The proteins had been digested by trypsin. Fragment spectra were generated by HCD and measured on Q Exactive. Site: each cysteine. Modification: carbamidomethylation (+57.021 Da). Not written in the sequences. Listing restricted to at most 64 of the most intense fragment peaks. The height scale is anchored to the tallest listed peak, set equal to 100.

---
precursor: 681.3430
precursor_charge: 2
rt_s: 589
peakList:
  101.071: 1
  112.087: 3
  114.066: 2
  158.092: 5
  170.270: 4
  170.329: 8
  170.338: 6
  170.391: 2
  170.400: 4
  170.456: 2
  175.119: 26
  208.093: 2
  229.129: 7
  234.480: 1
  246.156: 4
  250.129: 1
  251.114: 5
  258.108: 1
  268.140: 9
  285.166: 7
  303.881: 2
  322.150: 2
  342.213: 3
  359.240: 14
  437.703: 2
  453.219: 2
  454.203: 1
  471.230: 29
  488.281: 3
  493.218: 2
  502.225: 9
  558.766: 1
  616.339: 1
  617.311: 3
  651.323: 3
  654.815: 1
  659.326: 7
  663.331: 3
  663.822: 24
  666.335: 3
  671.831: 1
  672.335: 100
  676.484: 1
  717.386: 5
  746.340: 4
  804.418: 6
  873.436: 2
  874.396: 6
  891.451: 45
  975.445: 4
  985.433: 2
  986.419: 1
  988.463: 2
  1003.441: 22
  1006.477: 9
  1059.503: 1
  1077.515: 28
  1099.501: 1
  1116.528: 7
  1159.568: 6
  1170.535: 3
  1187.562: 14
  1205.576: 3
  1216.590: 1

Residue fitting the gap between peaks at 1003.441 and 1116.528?
The difference is 113.087, which corresponds to leucine or isoleucine (L/I), residue mass 113.084.

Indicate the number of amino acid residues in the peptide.
Residues: 12.

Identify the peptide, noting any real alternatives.
QRADSSTQELAR (almost certain)

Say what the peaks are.
175.119 y1
246.156 y2
359.240 y3
488.281 y4
616.339 y5
717.386 y6
804.418 y7
891.451 y8
1006.477 y9
1077.515 y10
617.311 y11++
285.166 b2
471.230 b4
746.340 b7
874.396 b8
437.703 b8++
1003.441 b9
502.225 b9++
1116.528 b10
558.766 b10++
1187.562 b11
158.092 y1-NH3
229.129 y2-NH3
342.213 y3-NH3
873.436 y8-H2O
988.463 y9-H2O
1059.503 y10-H2O
1216.590 y11-NH3
268.140 b2-NH3
453.219 b4-H2O
454.203 b4-NH3
985.433 b9-H2O
986.419 b9-NH3
493.218 b9-H2O++
1099.501 b10-NH3
1170.535 b11-NH3
101.071 a1
975.445 a9
1159.568 a11
672.335 prec-H2O++
258.108 int. QE
112.087 R-NH3 immonium

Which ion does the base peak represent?
m/z 672.335 is prec-H2O++: the whole peptide after loss of water.

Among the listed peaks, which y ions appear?
y1, y2, y3, y4, y5, y6, y7, y8, y9, y10 and y11.